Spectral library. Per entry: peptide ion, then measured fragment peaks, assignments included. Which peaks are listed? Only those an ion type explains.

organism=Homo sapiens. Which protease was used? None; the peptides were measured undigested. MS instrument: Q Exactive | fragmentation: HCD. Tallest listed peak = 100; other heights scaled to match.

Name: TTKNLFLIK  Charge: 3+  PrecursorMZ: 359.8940
120.081	100	F immonium
129.102	69	y1-H2O
130.086	46	y1-NH3
147.112	65	y1
157.097	6	b3-H2O++
175.108	8	a2
203.102	5	b2
230.150	8	TK internal
233.165	9	LF-CO internal
242.187	5	y2-H2O
260.197	33	y2
260.678	5	y4++
261.160	10	LF internal
313.187	4	b3-H2O
331.196	4	b3
373.280	31	y3
375.201	6	NLF internal
427.229	6	b4-H2O
438.288	4	y7++
445.241	17	b4
488.813	9	y8++
520.348	18	y4
540.314	7	b5-H2O
541.295	4	b5-NH3
558.322	14	b5
633.429	4	y5
747.474	22	y6
Match probability: 0.99

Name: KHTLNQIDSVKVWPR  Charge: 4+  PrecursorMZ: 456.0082
159.091	7	W immonium
175.119	17	y1
201.123	6	ID-CO internal
228.133	5	LN internal
229.118	6	ID internal
239.113	6	HT internal
243.108	8	NQ internal
249.133	10	b2-NH3
255.145	6	y2-NH3
266.160	10	b2
272.171	35	y2
289.158	15	b5-NH3++
297.671	12	b5++
343.211	17	y5++
350.181	5	b3-NH3
353.187	12	b6-NH3++
361.701	9	b6++
367.208	9	b3
392.743	8	y6++
436.262	23	y7++
458.250	62	y3
480.293	12	b4
484.768	8	y8-H2O++
485.264	8	y8-NH3++
493.773	100	y8++
550.316	28	y9++
557.318	72	y4
577.310	12	b5-NH3
594.336	9	b5
605.337	7	y10-H2O++
605.833	26	y10-NH3++
614.343	6	y10++
671.367	6	y11++
685.413	40	y5
705.364	9	b6-NH3
722.393	18	b6
784.482	5	y6
871.513	8	y7
986.544	11	y8
Match probability: 0.99